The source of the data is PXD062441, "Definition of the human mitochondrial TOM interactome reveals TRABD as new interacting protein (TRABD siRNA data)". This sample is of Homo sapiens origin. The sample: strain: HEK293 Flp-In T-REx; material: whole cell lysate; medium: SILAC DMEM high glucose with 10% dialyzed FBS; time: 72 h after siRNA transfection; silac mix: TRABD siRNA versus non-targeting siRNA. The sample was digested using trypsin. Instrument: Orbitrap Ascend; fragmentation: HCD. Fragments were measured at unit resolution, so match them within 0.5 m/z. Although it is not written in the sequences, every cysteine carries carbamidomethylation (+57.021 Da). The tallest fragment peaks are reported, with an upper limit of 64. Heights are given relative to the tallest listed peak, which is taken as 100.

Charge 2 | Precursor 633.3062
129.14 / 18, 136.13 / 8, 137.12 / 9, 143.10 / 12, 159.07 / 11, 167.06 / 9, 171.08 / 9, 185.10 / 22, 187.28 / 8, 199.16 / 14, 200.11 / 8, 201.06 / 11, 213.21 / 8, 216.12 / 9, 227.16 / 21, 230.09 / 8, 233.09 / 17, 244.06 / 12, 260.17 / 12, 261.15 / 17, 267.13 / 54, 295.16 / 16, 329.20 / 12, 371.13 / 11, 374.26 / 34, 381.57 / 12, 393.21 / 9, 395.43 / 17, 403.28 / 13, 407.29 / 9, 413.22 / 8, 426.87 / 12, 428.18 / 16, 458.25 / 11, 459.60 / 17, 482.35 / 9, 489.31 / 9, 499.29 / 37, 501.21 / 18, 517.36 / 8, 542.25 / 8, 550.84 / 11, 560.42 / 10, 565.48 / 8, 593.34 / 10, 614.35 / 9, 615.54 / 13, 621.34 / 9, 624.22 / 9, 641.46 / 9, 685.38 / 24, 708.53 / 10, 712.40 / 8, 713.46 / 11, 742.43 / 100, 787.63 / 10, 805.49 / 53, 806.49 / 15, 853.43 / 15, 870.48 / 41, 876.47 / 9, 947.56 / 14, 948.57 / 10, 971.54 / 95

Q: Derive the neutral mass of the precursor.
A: 1264.598 Da, the result of (m/z minus 1.00728) times 2.

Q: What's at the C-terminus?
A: Arginine [R].

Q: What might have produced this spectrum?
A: FFTQGWAGWR[+10.0083]
ID confidence: 0.99
Other candidates: none

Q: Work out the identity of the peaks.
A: [(742.43, "y6"), (971.54, "y8"), (267.13, "a2"), (870.48, "y7"), (499.29, "y4"), (685.38, "y5"), (185.10, "y1"), (295.16, "b2"), (428.18, "y3"), (853.43, "y7-NH3"), (159.07, "immonium W"), (371.13, "y2"), (624.22, "precursor-H2O(2+)")]

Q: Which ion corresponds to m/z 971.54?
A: The ion observed at m/z 971.54 is y8. It represents the last 8 residues (TQGWAGWR), charge 1+.

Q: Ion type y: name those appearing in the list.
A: y1, y2, y3, y4, y5, y6, y7 and y8.